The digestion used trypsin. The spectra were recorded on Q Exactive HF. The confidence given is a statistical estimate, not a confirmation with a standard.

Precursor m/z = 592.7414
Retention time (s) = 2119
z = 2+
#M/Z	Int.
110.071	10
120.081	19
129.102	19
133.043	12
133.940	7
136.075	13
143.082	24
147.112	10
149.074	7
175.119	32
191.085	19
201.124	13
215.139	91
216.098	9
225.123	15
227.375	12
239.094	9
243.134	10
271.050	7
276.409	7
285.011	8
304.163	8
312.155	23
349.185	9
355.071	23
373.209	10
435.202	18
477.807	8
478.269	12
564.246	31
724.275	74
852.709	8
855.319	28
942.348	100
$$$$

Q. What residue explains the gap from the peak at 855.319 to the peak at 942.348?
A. Subtraction gives 87.029, which matches the residue mass of serine (S) (87.032).

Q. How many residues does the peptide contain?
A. Peptide length = 9 residues.

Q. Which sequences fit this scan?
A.
* ELSMC[Carbamidomethyl]EMER	0.99

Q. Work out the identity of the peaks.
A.
- immonium C(cam), 133.04
- y1+, 175.12
- int LS, 201.12
- a2+, 215.14
- b2-H2O+, 225.12
- b2+, 243.13
- y2+, 304.16
- b3-H2O+, 312.16
- y3+, 435.20
- y4+, 564.25
- y5+, 724.28
- y6+, 855.32
- y7+, 942.35

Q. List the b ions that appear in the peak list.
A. b2.

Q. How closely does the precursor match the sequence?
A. Using the theoretical m/z of 592.7409, one obtains an error of +0.9 ppm.